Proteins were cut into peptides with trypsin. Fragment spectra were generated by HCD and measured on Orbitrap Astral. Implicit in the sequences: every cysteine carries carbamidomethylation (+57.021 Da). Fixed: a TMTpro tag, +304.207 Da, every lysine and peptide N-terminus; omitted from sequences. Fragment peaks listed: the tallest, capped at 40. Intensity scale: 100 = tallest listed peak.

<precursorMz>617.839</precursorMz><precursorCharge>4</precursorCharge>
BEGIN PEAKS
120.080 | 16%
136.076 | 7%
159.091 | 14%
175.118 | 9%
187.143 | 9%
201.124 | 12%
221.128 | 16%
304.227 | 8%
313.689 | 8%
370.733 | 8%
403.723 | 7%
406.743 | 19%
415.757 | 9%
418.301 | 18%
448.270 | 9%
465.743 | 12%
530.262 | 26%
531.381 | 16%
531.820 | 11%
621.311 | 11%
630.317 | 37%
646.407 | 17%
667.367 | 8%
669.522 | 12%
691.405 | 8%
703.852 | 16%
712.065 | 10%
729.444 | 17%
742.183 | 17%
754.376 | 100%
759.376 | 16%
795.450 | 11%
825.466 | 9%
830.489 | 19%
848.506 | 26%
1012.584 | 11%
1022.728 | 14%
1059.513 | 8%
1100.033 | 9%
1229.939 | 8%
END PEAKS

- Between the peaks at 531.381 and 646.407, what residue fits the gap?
  Delta = 115.026; match: aspartate (D) (residue mass 115.027).

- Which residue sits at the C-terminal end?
  Arginine, written R.

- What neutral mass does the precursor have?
  2467.327 Da. Working: subtract the proton mass 1.00728 from the m/z, then multiply by 4.

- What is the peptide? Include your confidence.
  - LLDTTITFSLEQSGTRPER: firm

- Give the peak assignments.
  175.118: y1, 465.743: y8++, 1059.513: y9, 530.262: y9++, 630.317: y11++, 703.852: y12++, 754.376: y13++, 418.301: b1, 531.381: b2, 646.407: b3, 848.506: b5, 621.311: y11-H2O++, 729.444: b4-H2O, 830.489: b5-H2O, 201.124: SL internal, 120.080: Imm-F

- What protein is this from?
  ER membrane protein complex subunit 1 (EMC1, Q8N766), residues 386 to 404.

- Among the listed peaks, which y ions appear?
  y1, y8, y9, y11, y12 and y13.